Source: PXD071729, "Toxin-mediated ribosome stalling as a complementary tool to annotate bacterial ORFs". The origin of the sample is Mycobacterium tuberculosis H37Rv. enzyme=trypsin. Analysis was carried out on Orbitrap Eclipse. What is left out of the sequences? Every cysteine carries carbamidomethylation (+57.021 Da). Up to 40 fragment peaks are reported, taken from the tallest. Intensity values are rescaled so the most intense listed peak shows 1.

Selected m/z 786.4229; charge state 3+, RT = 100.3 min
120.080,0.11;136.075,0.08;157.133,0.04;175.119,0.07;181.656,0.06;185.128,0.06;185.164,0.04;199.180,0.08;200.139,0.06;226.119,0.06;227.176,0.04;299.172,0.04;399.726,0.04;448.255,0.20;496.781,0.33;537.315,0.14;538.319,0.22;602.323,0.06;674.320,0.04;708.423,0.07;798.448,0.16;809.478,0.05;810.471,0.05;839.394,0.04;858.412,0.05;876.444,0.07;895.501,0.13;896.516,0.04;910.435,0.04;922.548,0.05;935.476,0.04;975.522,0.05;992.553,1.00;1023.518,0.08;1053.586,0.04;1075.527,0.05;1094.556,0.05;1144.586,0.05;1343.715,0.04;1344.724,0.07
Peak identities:
mz,ion
175.119,y1
602.323,y5
798.448,y7
399.726,y7^2
895.501,y8
448.255,y8^2
992.553,y9
496.781,y9^2
185.128,b2
876.444,b9
1023.518,b10
1094.556,b11
975.522,y9-NH3
537.315,y10-H2O^2
157.133,a2
299.172,int AAGV
120.080,imm F
136.075,imm Y
Proposed peptide: IAAGVYETAFAATVPPPVIEANR, very likely
Theoretical neutral mass: 2356.2427 Da; Precursor error: +1.8 ppm; Explained intensity: 67%; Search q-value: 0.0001; Protein match: PPE family protein PPE32 (PPE32, P9WI05); Precursor neutral mass: 2356.247 Da